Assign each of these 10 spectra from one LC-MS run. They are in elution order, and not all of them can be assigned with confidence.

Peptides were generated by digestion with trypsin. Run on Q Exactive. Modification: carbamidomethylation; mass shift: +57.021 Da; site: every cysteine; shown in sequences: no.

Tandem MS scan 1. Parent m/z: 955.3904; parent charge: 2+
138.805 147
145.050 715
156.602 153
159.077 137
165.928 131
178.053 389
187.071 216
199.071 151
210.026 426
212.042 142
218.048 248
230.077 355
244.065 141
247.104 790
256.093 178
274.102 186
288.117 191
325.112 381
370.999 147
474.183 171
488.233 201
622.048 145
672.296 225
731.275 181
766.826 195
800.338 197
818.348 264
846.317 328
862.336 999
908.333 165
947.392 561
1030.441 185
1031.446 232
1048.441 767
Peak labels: 247.104 y2 +NN | 862.336 y8 | 187.071 b2 +DA | 274.102 b3 +S | 474.183 b5 +EA | 818.348 b8 +SKE | 947.392 b9 +E | 1048.441 b10 +T | 766.826 b15²⁺ | 230.077 y2-NH3 | 256.093 b3-H2O | 800.338 b8-H2O | 159.077 a2 | 288.117 internal-ASE | 488.233 internal-KEET
Peptide call: DASEASKEETPSENGMNN
Estimated confidence: 0.90
Runners-up: none in contention
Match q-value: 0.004

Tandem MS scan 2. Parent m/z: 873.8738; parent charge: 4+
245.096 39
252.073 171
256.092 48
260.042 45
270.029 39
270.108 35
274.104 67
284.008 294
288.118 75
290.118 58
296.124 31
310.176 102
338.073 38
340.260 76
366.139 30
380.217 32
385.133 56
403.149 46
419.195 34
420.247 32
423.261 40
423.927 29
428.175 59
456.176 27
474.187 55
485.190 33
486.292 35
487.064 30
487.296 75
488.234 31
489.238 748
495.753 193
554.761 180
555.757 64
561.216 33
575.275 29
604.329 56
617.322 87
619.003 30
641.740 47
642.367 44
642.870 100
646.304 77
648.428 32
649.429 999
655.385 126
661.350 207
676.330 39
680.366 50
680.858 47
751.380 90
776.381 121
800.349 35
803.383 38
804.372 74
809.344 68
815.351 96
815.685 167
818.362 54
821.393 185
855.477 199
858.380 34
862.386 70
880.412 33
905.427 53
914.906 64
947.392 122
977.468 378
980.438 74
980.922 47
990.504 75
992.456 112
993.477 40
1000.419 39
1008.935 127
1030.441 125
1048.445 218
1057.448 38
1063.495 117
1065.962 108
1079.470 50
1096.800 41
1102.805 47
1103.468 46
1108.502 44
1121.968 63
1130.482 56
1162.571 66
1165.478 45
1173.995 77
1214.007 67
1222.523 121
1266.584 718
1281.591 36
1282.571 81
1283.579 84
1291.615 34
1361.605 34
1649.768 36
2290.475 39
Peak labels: 420.247 y4 | 604.329 y6 +PS | 661.350 y7 +G | 776.381 y8 +D | 905.427 y9 +E | 992.456 y10 +S | 1063.495 y11 +A | 1162.571 y12 +V | 1291.615 y13 +E | 646.304 y13²⁺ | 914.906 y18²⁺ | 980.438 y19²⁺ +M | 1008.935 y20²⁺ +G | 1065.962 y21²⁺ +N | 1130.482 y22²⁺ +E | 1173.995 y23²⁺ +S | 1222.523 y24²⁺ +P | 815.351 y24³⁺ | 1030.441 y30³⁺ | 274.104 b3 +DAS | 403.149 b4 +E | 474.187 b5 +A | 561.216 b6 +S | 818.362 b8 +KE | 947.392 b9 +E | 1048.445 b10 +T | 1165.478 b22²⁺ | 1000.419 y20-NH3²⁺ | 1057.448 y21-NH3²⁺ | 1121.968 y22-NH3²⁺ | 1214.007 y24-NH3²⁺ | 256.092 b3-H2O | 385.133 b4-H2O | 456.176 b5-H2O | 800.349 b8-H2O | 270.108 internal-DGP | 288.118 internal-ASE | 488.234 internal-KEET | 815.685 y24³⁺ isotope
Peptide call: DASEASKEETPSENGMNNGDHEVASEDGPSSVSK as its M+1 isotope
Estimated confidence: 0.99
Runners-up: none in contention
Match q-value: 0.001

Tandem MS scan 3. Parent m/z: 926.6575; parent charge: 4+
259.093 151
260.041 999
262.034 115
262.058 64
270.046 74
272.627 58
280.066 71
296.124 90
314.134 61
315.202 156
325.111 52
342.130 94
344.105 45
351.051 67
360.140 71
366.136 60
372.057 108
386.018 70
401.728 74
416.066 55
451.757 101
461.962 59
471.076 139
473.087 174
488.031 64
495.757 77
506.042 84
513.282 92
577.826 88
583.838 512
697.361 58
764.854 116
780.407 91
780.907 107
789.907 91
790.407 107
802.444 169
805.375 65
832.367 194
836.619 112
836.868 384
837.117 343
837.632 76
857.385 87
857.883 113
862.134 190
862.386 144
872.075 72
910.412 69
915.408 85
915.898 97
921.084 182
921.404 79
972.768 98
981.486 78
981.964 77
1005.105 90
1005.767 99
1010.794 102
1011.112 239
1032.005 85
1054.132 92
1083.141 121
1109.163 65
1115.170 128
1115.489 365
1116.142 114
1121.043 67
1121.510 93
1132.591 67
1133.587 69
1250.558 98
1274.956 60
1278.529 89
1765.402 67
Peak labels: 802.444 y7 | 401.728 y7²⁺ | 1132.591 y10 +SKD | 780.407 y15²⁺ | 981.486 y19²⁺ | 1010.794 y29³⁺ | 1115.170 y32³⁺ +PSE | 836.619 y32⁴⁺ | 259.093 b2 +EE | 360.140 b3 +T | 342.130 b3-H2O | 780.907 y15²⁺ isotope | 836.868 y32⁴⁺ isotope | 837.117 y32⁴⁺ 2nd isotope | 1133.587 y10 isotope
Peptide call: EETPSEN(deam)GMNNGDHEVASEDGPSSVSKDPAKTTER as its M+1 isotope
Estimated confidence: 0.25
Runners-up: EETPSENGMNN(deam)GDHEVASEDGPSSVSKDPAKTTER as its M+1 isotope - 0.20; EETPSENGMNNGDHEVASEDGPSSVSKDPAKTTER as its M+2 isotope - 0.10

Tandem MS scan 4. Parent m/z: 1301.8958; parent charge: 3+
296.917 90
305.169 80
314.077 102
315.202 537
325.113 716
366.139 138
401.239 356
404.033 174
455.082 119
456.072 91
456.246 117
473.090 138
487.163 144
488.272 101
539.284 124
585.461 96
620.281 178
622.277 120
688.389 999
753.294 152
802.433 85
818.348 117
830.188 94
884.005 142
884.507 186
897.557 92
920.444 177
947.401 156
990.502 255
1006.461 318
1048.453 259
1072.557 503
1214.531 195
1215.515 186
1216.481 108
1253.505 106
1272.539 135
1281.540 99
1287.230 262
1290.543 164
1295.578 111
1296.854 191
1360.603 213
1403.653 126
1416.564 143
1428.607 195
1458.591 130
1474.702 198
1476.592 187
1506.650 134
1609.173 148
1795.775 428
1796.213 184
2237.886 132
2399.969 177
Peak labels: 315.202 y3 +PAK | 1072.557 y11 | 1403.653 y14 +SED | 1474.702 y15 +A | 920.444 y18²⁺ +HEV | 1006.461 y20²⁺ +GD | 1214.531 y24²⁺ | 1428.607 y28²⁺ | 818.348 b8 | 947.401 b9 +E | 1048.453 b10 +T | 1476.592 b14 | 1416.564 b27²⁺ | 1215.515 b12-NH3 | 1458.591 b14-H2O
Peptide call: DASEASKEETPSEN(deam)GMNNGDHEVASEDGPSSVSKDPAK
Estimated confidence: 0.85
Runners-up: none in contention

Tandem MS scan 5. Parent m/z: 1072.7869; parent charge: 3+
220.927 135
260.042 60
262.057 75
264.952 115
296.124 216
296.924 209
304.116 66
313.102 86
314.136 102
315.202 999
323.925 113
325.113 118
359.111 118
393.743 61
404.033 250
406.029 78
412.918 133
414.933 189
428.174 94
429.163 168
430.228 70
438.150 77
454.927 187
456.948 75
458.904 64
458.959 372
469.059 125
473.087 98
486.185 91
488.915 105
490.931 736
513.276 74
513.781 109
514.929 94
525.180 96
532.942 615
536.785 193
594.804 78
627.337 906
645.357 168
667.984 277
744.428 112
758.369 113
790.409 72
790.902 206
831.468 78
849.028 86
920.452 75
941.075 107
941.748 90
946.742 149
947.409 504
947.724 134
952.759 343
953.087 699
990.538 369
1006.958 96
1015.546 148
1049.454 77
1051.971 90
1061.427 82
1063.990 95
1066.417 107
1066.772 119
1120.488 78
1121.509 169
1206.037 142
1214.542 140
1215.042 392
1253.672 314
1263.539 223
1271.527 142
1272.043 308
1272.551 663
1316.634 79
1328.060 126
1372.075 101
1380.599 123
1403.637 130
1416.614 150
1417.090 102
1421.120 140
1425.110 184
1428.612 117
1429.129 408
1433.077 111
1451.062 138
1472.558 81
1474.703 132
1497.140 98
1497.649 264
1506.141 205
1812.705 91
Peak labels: 315.202 y3 +PAK | 430.228 y4 +D | 645.357 y6 +SK | 744.428 y7 +V | 831.468 y8 +S | 1015.546 y10 +PS | 536.785 y11²⁺ +G | 1316.634 y13 +ED | 1474.703 y15 +AS | 920.452 y18²⁺ +HEV | 1063.990 y21²⁺ +N(deam)GD | 1215.042 y24²⁺ +GMN | 1272.551 y25²⁺ +N(deam) | 1380.599 y27²⁺ +SE | 1429.129 y28²⁺ +P | 627.337 y6-H2O | 1206.037 y24-H2O²⁺ | 1263.539 y25-H2O²⁺ | 1328.060 y26-H2O²⁺ | 1372.075 y27-NH3²⁺ | 1066.772 p-H2O³⁺ | 296.124 internal-PSE-H2O | 314.136 internal-PSE | 429.163 internal-PSEN(deam) | 486.185 internal-PSEN(deam)G
Peptide call: EETPSEN(deam)GMNN(deam)GDHEVASEDGPSSVSKDPAK
Estimated confidence: 0.85
Runners-up: none in contention
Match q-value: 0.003

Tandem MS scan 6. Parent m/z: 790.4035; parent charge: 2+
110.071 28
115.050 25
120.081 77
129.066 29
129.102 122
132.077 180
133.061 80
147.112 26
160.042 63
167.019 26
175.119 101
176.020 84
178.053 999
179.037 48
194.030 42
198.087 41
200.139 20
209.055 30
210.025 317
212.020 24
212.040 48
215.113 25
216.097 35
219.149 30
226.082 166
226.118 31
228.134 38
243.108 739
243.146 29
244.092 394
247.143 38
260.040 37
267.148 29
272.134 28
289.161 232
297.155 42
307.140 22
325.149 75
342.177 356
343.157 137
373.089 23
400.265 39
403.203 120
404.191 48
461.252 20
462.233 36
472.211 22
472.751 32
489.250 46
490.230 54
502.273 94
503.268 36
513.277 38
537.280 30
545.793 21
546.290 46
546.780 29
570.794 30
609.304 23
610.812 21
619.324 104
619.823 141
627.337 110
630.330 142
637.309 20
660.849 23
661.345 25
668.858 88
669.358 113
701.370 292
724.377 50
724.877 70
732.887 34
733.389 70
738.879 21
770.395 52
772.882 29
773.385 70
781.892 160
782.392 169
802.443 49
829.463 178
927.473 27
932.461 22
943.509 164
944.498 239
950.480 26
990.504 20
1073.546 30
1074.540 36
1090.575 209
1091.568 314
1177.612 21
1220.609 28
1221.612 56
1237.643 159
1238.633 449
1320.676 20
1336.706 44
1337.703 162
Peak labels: 175.119 y1 +R | 289.161 y2 +N | 403.203 y3 +N | 502.273 y4 +V | 630.330 y5 +Q | 701.370 y6 +A | 829.463 y7 +K | 944.498 y8 +N(deam) | 472.751 y8²⁺ | 1091.568 y9 +F | 546.290 y9²⁺ | 1238.633 y10 +F | 619.823 y10²⁺ | 1337.703 y11 +V | 669.358 y11²⁺ | 733.389 y12²⁺ +Q | 243.108 b2 +NQ | 342.177 b3 +V | 489.250 b4 +F | 950.480 b8 | 1177.612 b10 +QV | 272.134 y2-NH3 | 927.473 y8-NH3 | 1074.540 y9-NH3 | 1221.612 y10-NH3 | 1320.676 y11-NH3 | 660.849 y11-NH3²⁺ | 724.877 y12-NH3²⁺ | 226.082 b2-NH3 | 325.149 b3-NH3 | 472.211 b4-NH3 | 932.461 b8-H2O | 637.309 b11-H2O²⁺ | 215.113 a2 | 461.252 a4 | 781.892 p-NH3²⁺ | 200.139 internal-KA | 219.149 internal-VF-CO | 228.134 internal-QV | 247.143 internal-VF | 462.233 internal-FN(deam)KA | 120.081 Imm-F | 661.345 y11-NH3²⁺ isotope | 782.392 p-NH3²⁺ isotope
Peptide call: NQVFFN(deam)KAQVNNR
Estimated confidence: 0.98
Runners-up: none in contention

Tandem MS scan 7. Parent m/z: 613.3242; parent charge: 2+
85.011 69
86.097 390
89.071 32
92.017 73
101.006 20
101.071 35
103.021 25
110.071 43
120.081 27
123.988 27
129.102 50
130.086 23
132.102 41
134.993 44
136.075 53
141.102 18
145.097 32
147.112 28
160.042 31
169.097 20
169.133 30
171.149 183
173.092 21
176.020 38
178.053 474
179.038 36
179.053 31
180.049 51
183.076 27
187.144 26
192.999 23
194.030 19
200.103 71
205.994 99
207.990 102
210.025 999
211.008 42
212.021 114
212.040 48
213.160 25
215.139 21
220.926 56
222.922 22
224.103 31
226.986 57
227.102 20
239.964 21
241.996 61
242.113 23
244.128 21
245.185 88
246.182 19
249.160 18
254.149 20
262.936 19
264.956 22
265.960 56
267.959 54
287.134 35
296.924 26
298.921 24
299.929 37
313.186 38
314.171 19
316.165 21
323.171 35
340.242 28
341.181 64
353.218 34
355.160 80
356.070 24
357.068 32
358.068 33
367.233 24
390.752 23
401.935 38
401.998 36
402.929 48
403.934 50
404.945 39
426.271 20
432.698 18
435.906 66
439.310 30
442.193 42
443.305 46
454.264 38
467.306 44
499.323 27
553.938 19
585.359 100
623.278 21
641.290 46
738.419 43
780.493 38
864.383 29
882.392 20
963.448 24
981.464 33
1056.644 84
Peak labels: 132.102 y1 +L | 245.185 y2 +I | 585.359 y6 | 200.103 b2 +AQ | 287.134 b3 +S | 641.290 b6 +PEQ | 882.392 b9 +PGS | 981.464 b10 +V | 183.076 b2-NH3 | 623.278 b6-H2O | 864.383 b9-H2O | 963.448 b10-H2O | 86.097 Imm-L/I | 101.071 Imm-Q
Peptide call: AQSPEQPGSVIL
Estimated confidence: 0.75
Runners-up: none in contention

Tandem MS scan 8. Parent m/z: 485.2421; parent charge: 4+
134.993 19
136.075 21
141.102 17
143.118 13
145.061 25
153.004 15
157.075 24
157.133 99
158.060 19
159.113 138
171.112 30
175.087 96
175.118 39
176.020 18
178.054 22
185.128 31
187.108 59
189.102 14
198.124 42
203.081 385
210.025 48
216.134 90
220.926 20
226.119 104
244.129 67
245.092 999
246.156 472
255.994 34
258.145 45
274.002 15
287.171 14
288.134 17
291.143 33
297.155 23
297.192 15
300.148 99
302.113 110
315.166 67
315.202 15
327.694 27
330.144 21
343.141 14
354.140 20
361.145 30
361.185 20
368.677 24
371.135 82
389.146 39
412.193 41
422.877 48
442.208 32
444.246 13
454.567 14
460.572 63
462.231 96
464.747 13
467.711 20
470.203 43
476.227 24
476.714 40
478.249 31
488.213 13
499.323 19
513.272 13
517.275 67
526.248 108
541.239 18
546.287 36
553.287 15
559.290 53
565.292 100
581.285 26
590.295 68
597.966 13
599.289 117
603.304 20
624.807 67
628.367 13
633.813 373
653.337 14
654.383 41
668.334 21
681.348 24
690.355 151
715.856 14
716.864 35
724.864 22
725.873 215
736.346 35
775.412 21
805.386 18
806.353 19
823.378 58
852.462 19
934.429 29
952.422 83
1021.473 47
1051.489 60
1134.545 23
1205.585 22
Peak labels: 175.118 y1 +R | 246.156 y2 +A | 361.185 y3 +D | 462.231 y4 +T | 599.289 y5 +H | 300.148 y5²⁺ | 736.346 y6 +H | 368.677 y6²⁺ | 823.378 y7 +S | 412.193 y7²⁺ | 952.422 y8 +E | 476.714 y8²⁺ | 1051.489 y9 +V | 526.248 y9²⁺ | 590.295 y10²⁺ +K | 633.813 y11²⁺ +S | 422.877 y11³⁺ | 690.355 y12²⁺ +I | 460.572 y12³⁺ | 725.873 y13²⁺ +A | 775.412 y14²⁺ +V | 517.275 y14³⁺ | 546.287 y15³⁺ +S | 565.292 y16³⁺ +G | 245.092 b2 +FN(-nh3) | 302.113 b3 +G | 389.146 b4 +S | 488.213 b5 +V | 291.143 y5-H2O²⁺ | 806.353 y7-NH3 | 467.711 y8-H2O²⁺ | 624.807 y11-H2O²⁺ | 681.348 y12-H2O²⁺ | 716.864 y13-H2O²⁺ | 371.135 b4-H2O | 470.203 b5-H2O | 541.239 b6-H2O | 143.118 internal-VA-CO | 145.061 internal-GS | 157.133 internal-AI-CO | 159.113 internal-SV-CO | 171.112 internal-VA | 185.128 internal-AI | 187.108 internal-SV | 198.124 internal-SK-H2O | 216.134 internal-SK | 226.119 internal-GSV-H2O | 244.129 internal-GSV | 258.145 internal-SVA | 297.192 internal-SKV-H2O | 315.166 internal-GSVA | 315.202 internal-SKV | 354.140 internal-ESH | 444.246 internal-SKVE
Peptide call: FN(-nh3)GSVAISKVESHHTDAR
Estimated confidence: 0.75
Runners-up: none in contention

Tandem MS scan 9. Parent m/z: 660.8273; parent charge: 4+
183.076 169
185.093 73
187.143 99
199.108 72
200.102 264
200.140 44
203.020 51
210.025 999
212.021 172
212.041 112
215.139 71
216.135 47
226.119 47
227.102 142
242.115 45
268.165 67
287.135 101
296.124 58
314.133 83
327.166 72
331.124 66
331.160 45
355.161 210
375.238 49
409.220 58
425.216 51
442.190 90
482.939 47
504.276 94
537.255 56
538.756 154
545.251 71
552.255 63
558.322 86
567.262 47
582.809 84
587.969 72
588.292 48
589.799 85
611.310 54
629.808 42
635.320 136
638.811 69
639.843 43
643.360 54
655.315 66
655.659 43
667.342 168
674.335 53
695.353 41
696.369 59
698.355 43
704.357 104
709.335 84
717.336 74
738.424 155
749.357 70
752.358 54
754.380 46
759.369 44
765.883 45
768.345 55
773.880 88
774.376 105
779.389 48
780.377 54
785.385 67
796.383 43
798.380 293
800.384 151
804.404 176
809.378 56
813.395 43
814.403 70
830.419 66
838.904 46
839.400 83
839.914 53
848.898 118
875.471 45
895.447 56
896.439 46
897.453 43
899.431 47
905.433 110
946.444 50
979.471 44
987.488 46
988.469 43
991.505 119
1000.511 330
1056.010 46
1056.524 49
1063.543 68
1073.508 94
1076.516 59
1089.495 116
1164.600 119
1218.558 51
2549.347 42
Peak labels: 409.220 y3 +FSR | 752.358 y6 +EVD | 1089.495 y9 +PSH(ox) | 545.251 y9²⁺ | 717.336 y12²⁺ +SKE | 773.880 y13²⁺ +L | 830.419 y14²⁺ +I | 1000.511 y18²⁺ | 667.342 y18³⁺ | 785.385 y21³⁺ +PEQ | 814.403 y22³⁺ +S | 200.102 b2 +AQ | 287.135 b3 +S | 991.505 y18-H2O²⁺ | 183.076 b2-NH3 | 242.115 internal-PGS | 296.124 internal-SPE-H2O | 314.133 internal-SPE | 355.161 internal-PEQ | 442.190 internal-QSPE | 774.376 y13²⁺ isotope
Peptide call: AQSPEQPGSVILSKEPSH(ox)EVDFSR
Estimated confidence: 0.25
Runners-up: AQSPEQPGSVILSKEP(ox)SHEVDFSR - 0.10

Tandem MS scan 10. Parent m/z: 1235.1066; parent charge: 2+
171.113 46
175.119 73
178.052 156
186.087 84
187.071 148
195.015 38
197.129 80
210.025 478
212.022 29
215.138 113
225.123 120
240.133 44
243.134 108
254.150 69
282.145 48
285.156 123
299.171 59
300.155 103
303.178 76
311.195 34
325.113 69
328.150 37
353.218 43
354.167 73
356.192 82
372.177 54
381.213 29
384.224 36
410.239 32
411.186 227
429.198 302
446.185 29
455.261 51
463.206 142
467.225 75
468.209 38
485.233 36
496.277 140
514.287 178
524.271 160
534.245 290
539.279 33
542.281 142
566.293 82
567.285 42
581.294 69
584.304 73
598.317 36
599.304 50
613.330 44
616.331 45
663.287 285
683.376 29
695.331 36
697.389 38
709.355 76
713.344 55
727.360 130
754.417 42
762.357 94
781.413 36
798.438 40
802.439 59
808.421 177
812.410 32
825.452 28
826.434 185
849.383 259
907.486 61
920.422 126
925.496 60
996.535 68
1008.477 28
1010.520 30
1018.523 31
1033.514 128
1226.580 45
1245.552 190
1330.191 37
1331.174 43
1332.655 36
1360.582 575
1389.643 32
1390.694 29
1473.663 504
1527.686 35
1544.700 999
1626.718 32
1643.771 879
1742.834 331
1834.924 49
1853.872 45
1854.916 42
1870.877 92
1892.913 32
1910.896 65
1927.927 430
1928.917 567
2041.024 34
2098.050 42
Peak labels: 175.119 y1 +R | 303.178 y2 +Q | 463.206 y3 +C | 534.245 y4 +A | 663.287 y5 +E | 762.357 y6 +V | 849.383 y7 +S | 920.422 y8 +A | 1033.514 y9 +L | 1245.552 y11 +N(-nh3)D | 1360.582 y12 +D | 1473.663 y13 +L | 1544.700 y14 +A | 1643.771 y15 +V | 1742.834 y16 +V | 1870.877 y17 +Q | 1927.927 y18 +G | 243.134 b2 +EI | 372.177 b3 +E | 429.198 b4 +G | 542.281 b5 +I | 599.304 b6 +G | 727.360 b7 +Q | 826.434 b8 +V | 925.496 b9 +V | 996.535 b10 +A | 446.185 y3-NH3 | 1527.686 y14-NH3 | 1853.872 y17-NH3 | 1910.896 y18-NH3 | 225.123 b2-H2O | 354.167 b3-H2O | 411.186 b4-H2O | 524.271 b5-H2O | 581.294 b6-H2O | 709.355 b7-H2O | 808.421 b8-H2O | 907.486 b9-H2O | 215.138 a2 | 514.287 a5 | 798.438 a8 | 1226.580 p-NH3²⁺ | 171.113 internal-GI | 186.087 internal-GQ | 187.071 internal-EG | 282.145 internal-IEG-H2O | 285.156 internal-GQV | 299.171 internal-IGQ | 300.155 internal-IEG | 356.192 internal-GIGQ | 384.224 internal-GQVV | 1928.917 y18 isotope
Peptide call: EIEGIGQVVALDN(-nh3)DLASVEACQR
Estimated confidence: 0.40
Runners-up: none in contention